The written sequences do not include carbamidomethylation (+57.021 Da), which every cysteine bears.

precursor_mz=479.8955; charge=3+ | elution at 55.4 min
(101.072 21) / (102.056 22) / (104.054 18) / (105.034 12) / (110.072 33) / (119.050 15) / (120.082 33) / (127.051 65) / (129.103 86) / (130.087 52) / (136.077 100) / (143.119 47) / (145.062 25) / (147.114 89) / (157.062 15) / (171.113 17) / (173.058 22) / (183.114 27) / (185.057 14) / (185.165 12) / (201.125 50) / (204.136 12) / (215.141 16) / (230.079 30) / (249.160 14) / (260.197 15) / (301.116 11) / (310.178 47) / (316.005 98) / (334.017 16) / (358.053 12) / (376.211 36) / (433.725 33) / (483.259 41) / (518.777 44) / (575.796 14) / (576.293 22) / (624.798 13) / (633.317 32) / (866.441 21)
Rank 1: GDNN[Deamidated]AVDDRGLYK, likely; or GDN[Deamidated]NAVDDRGLYK, long shot
Measured neutral mass: 1436.665 Da
Fragment matches for the leading candidate:
(101.072 21) none / (102.056 22) none / (104.054 18) none / (105.034 12) none / (110.072 33) none / (119.050 15) none / (120.082 33) none / (127.051 65) none / (129.103 86) y_1-H2O / (130.087 52) y_1-NH3 / (136.077 100) immonium Y / (143.119 47) int AV-CO / (145.062 25) a_2 / (147.114 89) y_1 / (157.062 15) none / (171.113 17) int AV / (173.058 22) b_2 / (183.114 27) none / (185.057 14) none / (185.165 12) none / (201.125 50) none / (204.136 12) none / (215.141 16) none / (230.079 30) int DN / (249.160 14) none / (260.197 15) none / (301.116 11) int NN[Deamidated]A / (310.178 47) y_2 / (316.005 98) none / (334.017 16) none / (358.053 12) none / (376.211 36) y_6^2+ / (433.725 33) y_7^2+ / (483.259 41) y_8^2+ / (518.777 44) y_9^2+ / (575.796 14) none / (576.293 22) y_10^2+ / (624.798 13) y_11-NH3^2+ / (633.317 32) y_11^2+ / (866.441 21) y_7

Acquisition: Origin (species): Homo sapiens. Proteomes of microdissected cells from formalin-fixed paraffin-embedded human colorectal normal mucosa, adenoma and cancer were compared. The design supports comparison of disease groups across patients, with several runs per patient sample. Experimental condition: material: colorectal tissue, microdissected cells (FFPE); clinical group: adenoma. Protease used: trypsin. Fragment ions were generated by HCD.